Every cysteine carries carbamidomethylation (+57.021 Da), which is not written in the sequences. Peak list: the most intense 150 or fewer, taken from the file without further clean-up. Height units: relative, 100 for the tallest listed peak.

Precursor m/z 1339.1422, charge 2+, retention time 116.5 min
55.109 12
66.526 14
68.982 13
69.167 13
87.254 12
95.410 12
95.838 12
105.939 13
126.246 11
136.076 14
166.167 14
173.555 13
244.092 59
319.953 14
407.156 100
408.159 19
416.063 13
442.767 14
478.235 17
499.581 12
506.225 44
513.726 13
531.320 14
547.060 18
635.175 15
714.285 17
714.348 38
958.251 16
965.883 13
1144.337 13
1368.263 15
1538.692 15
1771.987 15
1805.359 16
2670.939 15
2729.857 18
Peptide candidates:
1. DQYVPEVSALAASEESPLEVDAETK (60%)
Precursor neutral mass: 2676.270 Da
Peak annotations: 244.092 = b2; 407.156 = b3; 506.225 = b4; 136.076 = imm. Y; 408.159 = b3 isotope

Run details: Sample organism: Cryptococcus neoformans VNI. Conditions of this sample: strain: clinical isolate 2807 (VNI); material: cytoplasmic protein extract of yeast cells; medium: minimal medium. Digestion of the proteins employed trypsin. The mass spectrometer used for acquisition was Q Exactive HF.